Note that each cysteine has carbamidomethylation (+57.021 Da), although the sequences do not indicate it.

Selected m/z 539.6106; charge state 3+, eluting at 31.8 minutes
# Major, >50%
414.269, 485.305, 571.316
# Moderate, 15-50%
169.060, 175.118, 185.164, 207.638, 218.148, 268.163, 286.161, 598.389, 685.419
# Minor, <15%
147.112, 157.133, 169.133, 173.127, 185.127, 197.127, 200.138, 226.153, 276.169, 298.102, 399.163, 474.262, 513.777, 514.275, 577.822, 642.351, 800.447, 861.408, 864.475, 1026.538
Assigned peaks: y1 +K 147.112, y2 +A 218.148, y4 +PV 414.269, y4 2+ 207.638, y5 +A 485.305, y6 +L 598.389, y7 +S 685.419, y8 +D 800.447, y10 +PE 1026.538, y10 2+ 513.777, y11 2+ +K 577.822, y2-H2O 200.138, y12-H2O 2+ 642.351, b2-H2O 169.060, b3-H2O 298.102, int LA-CO 157.133, int PV-CO 169.133, int LA 185.127, int PV 197.127, int KP 226.153, int APV 268.163, int FK 276.169, y10 2+ isotope 514.275
Rank 1: EGEFKPEDSLAPVAK
Certainty: 0.99
Other contenders: -
Chemical formula: C72H113N17O25 | Precursor error: +0.4 ppm | Measured neutral mass: 1615.810 Da | Stretches of unproven order: E1-F4, P6-E7, P12-V13

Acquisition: Peptides were generated by digestion with trypsin. Mass spectrometer used: Q Exactive.